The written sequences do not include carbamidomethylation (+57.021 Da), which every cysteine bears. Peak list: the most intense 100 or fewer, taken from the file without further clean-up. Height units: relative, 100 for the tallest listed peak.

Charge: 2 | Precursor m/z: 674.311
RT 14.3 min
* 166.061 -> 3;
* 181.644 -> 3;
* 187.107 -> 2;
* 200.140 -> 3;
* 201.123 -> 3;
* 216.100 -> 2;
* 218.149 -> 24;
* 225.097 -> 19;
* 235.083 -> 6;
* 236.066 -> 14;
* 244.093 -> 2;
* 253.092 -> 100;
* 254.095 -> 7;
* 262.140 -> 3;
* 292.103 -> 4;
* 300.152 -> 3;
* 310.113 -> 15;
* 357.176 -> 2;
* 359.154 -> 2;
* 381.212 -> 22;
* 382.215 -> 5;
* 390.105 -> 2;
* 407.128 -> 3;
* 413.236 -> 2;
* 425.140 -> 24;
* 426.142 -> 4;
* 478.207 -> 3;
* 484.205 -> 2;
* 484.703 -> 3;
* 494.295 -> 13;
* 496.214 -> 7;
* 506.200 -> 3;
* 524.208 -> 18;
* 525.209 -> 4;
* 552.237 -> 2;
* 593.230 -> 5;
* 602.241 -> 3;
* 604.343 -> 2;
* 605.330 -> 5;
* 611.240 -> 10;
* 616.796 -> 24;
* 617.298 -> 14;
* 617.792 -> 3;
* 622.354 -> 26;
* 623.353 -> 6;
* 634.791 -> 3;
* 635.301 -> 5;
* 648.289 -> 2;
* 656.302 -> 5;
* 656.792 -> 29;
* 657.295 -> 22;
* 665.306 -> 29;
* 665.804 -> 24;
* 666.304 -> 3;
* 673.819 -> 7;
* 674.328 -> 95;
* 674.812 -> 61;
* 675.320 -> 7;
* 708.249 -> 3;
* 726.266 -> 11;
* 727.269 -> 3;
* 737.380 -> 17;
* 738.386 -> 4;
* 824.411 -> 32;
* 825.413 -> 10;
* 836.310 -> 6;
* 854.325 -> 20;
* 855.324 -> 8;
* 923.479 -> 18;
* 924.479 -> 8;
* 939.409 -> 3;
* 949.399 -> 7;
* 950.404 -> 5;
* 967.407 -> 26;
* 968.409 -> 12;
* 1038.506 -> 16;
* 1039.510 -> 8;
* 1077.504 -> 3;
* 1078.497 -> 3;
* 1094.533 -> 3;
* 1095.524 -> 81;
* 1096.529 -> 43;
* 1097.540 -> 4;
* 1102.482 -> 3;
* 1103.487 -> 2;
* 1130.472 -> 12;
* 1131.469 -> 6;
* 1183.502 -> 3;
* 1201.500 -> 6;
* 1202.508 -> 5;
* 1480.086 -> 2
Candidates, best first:
* DHGDVSN(+0.98)QLYAK 99%
Mods: deamidation on N7
Matched intensity: 74%
Cleavages seen: 11 of 11
Source protein: V-type proton ATPase subunit B (VMA2, P16140)
Protein positions: 395-406
Taxon: Saccharomyces cerevisiae
Precursor neutral mass: 1346.607 Da
Fragment matches:
- int VS, 187.11
- y2-H2O, 200.14
- y2-NH3, 201.12
- y2, 218.15
- a2, 225.10
- b2-H2O, 235.08
- int N(+0.98)Q, 244.09
- b2, 253.09
- b2 iso1, 254.10
- b3-H2O, 292.10
- b3, 310.11
- int N(+0.98)QL, 357.18
- int GDVS, 359.15
- y3, 381.21
- y3 iso1, 382.22
- b4-H2O, 407.13
- b4, 425.14
- b4 iso1, 426.14
- b9++, 484.21
- b9++ iso1, 484.70
- y4, 494.30
- a5, 496.21
- b5-H2O, 506.20
- b5, 524.21
- b5 iso1, 525.21
- b6-H2O, 593.23
- y5-NH3, 605.33
- b6, 611.24
- y11++, 616.80
- y11++ iso1, 617.30
- y5, 622.35
- y5 iso1, 623.35
- precursor-H2O++, 665.31
- precursor-H2O++ iso1, 665.80
- precursor-H2O++ iso2, 666.30
- b7-H2O, 708.25
- b7, 726.27
- b7 iso1, 727.27
- y6, 737.38
- y6 iso1, 738.39
- y7, 824.41
- y7 iso1, 825.41
- b8-H2O, 836.31
- b8, 854.33
- b8 iso1, 855.32
- y8, 923.48
- y8 iso1, 924.48
- a9, 939.41
- b9-H2O, 949.40
- b9-H2O iso1, 950.40
- b9, 967.41
- b9 iso1, 968.41
- y9, 1038.51
- y9 iso1, 1039.51
- y10-NH3, 1078.50
- y10, 1095.52
- y10 iso1, 1096.53
- y10 iso2, 1097.54
- a10, 1102.48
- a10 iso1, 1103.49
- b10, 1130.47
- b10 iso1, 1131.47
- b11-H2O, 1183.50
- b11, 1201.50
- b11 iso1, 1202.51

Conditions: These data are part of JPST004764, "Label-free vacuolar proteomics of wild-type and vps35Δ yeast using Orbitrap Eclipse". This one is from Saccharomyces cerevisiae. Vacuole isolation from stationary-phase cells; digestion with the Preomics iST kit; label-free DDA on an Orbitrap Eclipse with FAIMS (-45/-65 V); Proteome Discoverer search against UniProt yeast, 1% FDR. Conditions of this sample: strain: BY4741; material: isolated vacuoles; genotype: vps35 deletion; time: stationary phase. The digestion used trypsin. Instrument = Orbitrap Eclipse; fragmentation = HCD.